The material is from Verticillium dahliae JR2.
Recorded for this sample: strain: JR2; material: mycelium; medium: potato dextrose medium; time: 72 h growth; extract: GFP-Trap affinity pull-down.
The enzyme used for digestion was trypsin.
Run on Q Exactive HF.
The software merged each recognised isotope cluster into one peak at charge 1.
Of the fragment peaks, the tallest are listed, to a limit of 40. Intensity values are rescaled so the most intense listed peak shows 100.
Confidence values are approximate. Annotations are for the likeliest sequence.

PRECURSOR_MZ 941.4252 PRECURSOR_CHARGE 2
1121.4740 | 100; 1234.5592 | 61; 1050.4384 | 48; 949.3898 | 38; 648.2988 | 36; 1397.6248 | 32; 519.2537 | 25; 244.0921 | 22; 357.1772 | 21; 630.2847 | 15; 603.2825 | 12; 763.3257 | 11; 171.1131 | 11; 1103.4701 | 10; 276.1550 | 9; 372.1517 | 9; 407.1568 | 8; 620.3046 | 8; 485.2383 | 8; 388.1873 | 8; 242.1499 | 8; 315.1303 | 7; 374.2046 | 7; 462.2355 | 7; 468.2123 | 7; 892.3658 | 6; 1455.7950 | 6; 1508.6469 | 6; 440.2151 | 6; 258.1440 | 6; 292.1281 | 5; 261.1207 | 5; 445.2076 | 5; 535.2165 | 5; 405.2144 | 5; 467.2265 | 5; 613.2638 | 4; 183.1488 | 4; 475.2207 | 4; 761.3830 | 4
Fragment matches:
276.1550	y2 +EK
462.2355	y3 +W
519.2537	y4 +G
763.3257	y6 +DE
892.3658	y7 +E
949.3898	y8 +G
1050.4384	y9 +T
1121.4740	y10 +A
1397.6248	y12 +YI
171.1131	b2 +LG
242.1499	b3 +A
357.1772	b4 +D
485.2383	b5 +Q
648.2988	b6 +Y
761.3830	b7 +I
1234.5592	b12
258.1440	y2-H2O
445.2076	y3-NH3
1103.4701	y10-H2O
1508.6469	y13-NH3
467.2265	b5-H2O
468.2123	b5-NH3
630.2847	b6-H2O
620.3046	a6
244.0921	internal-DQ
292.1281	internal-QY
315.1303	internal-ADQ
372.1517	internal-GADQ
405.2144	internal-QYI
407.1568	internal-DQY
Likeliest peptide: LGADQYIATGEDEGWEK
ID confidence: 99%
Modified residues: none | Chemical formula: C82H120N20O31 | Calculated monoisotopic mass: 1880.8428 Da | Precursor mass error: -3.7 ppm | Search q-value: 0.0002